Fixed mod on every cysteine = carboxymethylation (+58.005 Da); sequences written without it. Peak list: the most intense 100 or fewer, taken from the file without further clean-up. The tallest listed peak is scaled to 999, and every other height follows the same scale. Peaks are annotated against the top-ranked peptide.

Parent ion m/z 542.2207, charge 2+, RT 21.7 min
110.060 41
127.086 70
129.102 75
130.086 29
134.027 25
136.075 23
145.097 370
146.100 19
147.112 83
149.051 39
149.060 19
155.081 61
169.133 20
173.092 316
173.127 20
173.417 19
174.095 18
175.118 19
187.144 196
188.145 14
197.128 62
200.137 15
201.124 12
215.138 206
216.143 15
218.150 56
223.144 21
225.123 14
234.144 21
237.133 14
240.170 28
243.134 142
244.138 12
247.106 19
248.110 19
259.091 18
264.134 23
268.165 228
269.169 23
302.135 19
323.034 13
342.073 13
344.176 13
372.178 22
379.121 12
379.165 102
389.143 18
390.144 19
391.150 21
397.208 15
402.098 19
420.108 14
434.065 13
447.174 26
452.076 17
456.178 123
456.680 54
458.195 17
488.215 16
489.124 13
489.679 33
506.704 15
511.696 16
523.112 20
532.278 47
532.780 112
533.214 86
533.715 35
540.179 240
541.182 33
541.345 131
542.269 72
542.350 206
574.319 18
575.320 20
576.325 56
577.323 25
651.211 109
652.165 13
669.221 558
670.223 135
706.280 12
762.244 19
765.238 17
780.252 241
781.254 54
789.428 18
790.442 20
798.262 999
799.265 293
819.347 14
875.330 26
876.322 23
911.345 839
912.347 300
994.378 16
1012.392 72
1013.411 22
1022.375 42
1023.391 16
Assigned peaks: y(1) +K 147.112 | y(2) +A 218.150 | y(3) +C 379.165 | y(4) +C 540.179 | y(5) +E 669.221 | y(6) +E 798.262 | y(7) +L 911.345 | y(7)²⁺ 456.178 | y(8) +T 1012.392 | y(8)²⁺ 506.704 | b(2) +AT 173.092 | y(1)-H2O 129.102 | y(1)-NH3 130.086 | y(2)-H2O 200.137 | y(2)-NH3 201.124 | y(5)-H2O 651.211 | y(6)-H2O 780.252 | y(7)-H2O²⁺ 447.174 | y(8)-H2O 994.378 | b(2)-H2O 155.081 | b(3)-H2O 268.165 | b(4)-H2O 397.208 | a(2) 145.097 | prec-H2O²⁺ 533.214 | int(TL-CO) 187.144 | int(TL-H2O) 197.128 | int(TL) 215.138 | int(LE-H2O) 225.123 | int(LE) 243.134 | int(EE) 259.091 | int(CC) 323.034 | int(LEE) 372.178 | int(EEC-H2O) 402.098 | int(EEC) 420.108 | int(ECC-H2O) 434.065 | int(ECC) 452.076 | a(2)+i 146.100 | b(2)+i 174.095 | int(TL-CO)+i 188.145 | int(TL)+i 216.143 | int(LE)+i 244.138 | b(3)-H2O+i 269.169 | y(7)²⁺+i 456.680 | prec-H2O²⁺+i 533.715 | y(4)+i 541.182 | y(5)+i 670.223 | y(6)-H2O+i 781.254 | y(6)+i 799.265 | y(7)+i 912.347
First choice: ATLEECCAK
Assignment confidence: very strong, 99%
PTMs: only the fixed ones | Formula: C42H70N10O19S2 | Theoretical neutral mass: 1082.4260 Da | Matched intensity: 80% | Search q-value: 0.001 | Specificity: one end was not made by the enzyme

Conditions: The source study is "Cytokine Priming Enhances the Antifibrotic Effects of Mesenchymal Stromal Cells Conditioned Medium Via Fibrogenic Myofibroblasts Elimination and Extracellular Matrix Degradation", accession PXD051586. The sample originates from Homo sapiens. Recorded for this sample: strain: adipose-derived mesenchymal stromal cells; material: conditioned medium; treatment: none (resting); extract: proteins retained on 3 kDa filter. Peptides were produced with trypsin as the protease. The spectra were recorded on Orbitrap Fusion.